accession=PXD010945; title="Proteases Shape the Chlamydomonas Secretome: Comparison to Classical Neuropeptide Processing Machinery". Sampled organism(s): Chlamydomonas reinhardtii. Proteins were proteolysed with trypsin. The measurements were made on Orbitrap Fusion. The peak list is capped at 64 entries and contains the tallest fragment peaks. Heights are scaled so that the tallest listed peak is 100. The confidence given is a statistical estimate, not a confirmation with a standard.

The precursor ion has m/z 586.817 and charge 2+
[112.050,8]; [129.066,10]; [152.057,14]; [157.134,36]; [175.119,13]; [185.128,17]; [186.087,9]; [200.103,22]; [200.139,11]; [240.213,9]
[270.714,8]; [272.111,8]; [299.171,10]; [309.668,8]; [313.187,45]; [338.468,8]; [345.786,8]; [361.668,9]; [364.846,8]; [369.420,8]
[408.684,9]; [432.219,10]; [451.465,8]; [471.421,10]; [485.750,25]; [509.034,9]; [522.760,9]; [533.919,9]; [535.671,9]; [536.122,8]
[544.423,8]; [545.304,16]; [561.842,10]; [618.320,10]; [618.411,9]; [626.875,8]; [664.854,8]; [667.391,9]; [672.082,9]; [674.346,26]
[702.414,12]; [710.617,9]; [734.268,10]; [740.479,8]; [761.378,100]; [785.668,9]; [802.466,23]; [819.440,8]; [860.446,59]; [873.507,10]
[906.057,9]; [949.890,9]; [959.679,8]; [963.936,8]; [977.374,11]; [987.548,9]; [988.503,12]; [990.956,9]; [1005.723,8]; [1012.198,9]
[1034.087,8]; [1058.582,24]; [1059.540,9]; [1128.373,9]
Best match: LAQVSELQER [confident]
Chemical formula: C49H85N15O18
Theoretical neutral mass: 1171.6197 Da
Explained intensity: 46%
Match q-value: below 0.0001
Observed mass: 1171.619 Da
Annotation: y6 at 761.378; y7 at 860.446; b3 at 313.187; a2 at 157.134; y5 at 674.346; y8-H2O++ at 485.750; internal AQ at 200.103; b2 at 185.128; y4 at 545.304; y1 at 175.119; y8 at 988.503; y3 at 432.219; internal AQV at 299.171; y9 at 1059.540